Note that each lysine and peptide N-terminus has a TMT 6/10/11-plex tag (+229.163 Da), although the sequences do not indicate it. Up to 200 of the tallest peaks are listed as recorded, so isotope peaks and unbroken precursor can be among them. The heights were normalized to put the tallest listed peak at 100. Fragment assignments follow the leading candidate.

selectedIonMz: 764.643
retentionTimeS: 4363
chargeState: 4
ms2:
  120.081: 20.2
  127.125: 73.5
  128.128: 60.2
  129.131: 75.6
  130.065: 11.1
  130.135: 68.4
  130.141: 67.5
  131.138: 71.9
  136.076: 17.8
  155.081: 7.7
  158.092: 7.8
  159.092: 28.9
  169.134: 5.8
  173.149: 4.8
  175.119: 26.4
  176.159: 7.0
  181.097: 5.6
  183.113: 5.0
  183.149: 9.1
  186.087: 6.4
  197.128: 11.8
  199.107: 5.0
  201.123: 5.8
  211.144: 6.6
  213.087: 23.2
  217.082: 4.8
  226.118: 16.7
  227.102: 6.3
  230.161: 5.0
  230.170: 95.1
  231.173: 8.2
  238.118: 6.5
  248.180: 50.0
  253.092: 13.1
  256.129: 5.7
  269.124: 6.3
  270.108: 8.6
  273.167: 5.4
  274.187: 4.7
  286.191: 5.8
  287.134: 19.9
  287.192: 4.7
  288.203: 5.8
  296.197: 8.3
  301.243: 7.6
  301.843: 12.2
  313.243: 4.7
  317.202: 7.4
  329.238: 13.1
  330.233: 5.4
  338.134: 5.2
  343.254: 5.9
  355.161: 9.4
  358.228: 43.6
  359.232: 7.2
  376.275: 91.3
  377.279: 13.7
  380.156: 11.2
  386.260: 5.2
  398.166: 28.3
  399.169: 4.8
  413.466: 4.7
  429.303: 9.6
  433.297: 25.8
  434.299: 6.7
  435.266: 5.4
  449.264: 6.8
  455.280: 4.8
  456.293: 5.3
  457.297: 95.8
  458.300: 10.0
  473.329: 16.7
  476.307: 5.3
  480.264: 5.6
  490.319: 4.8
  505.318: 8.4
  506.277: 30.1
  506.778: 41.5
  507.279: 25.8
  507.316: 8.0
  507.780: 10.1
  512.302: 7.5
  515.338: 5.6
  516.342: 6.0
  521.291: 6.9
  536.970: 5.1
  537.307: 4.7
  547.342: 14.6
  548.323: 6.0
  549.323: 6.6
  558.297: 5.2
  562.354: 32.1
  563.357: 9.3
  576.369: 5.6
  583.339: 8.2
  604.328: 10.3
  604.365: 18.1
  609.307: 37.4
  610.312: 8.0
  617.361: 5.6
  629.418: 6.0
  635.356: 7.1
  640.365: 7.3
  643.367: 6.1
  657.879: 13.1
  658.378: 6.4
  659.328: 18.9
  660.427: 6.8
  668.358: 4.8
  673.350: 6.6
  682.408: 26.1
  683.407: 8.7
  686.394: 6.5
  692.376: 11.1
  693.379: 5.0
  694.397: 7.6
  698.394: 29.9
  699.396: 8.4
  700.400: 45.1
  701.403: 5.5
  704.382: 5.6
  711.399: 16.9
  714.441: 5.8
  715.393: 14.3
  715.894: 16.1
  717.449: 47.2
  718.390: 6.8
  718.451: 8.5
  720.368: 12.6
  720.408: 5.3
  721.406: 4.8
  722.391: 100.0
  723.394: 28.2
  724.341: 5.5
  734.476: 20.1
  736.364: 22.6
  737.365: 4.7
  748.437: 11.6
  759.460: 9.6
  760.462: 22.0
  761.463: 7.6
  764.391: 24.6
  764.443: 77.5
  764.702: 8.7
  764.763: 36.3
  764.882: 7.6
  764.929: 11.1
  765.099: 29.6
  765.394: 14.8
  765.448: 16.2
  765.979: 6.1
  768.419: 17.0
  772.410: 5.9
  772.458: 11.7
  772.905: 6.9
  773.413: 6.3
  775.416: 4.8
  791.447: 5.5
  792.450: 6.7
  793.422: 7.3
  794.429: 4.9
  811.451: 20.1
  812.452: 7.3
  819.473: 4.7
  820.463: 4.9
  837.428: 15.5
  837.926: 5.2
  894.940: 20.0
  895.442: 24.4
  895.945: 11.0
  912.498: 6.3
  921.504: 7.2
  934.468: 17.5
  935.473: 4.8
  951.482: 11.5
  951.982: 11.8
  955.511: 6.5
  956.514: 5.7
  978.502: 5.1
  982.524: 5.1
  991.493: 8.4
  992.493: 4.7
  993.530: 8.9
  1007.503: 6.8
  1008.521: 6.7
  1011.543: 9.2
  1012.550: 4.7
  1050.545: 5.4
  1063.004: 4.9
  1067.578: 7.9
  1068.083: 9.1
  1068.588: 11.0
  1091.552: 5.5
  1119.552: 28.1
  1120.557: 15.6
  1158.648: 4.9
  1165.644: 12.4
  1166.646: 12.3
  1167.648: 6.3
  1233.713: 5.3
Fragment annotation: 127.125 (tag reporter) | 128.128 (tag reporter) | 129.131 (tag reporter) | 130.135 (tag reporter) | 130.141 (tag reporter) | 131.138 (tag reporter) | 230.170 (tag ion) | 231.173 (tag ion 13C) | 376.275 (y1) | 377.279 (y1 13C) | 433.297 (y2) | 434.299 (y2 13C) | 455.280 (b3) | 512.302 (b4) | 548.323 (y3) | 583.339 (b5) | 635.356 (y4) | 683.407 (a6) | 692.376 (y5) | 693.379 (y5 13C) | 711.399 (b6) | 768.419 (b7) | 775.416 (y6-H2O) | 793.422 (y6) | 794.429 (y6 13C) | 978.502 (y8) | 993.530 (b9) | 1050.545 (b10)
Candidate sequences: {"GPAGAQGPQGPTGLSGPTGEMGQTGSDGK": 0.90}
Monoisotopic mass: 3054.5082 Da | Cleavages seen: 14 of 28 | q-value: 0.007

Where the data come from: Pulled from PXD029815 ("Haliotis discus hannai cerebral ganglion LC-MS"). Source organism: Haliotis discus hannai. Conditions of this sample: run type: fraction series; material: cerebral ganglion; time of day: 00:00 (group D) and 12:00 (group L) mixed in TMT set. Enzyme used for proteolysis: trypsin. Instrument: LTQ FT, HCD.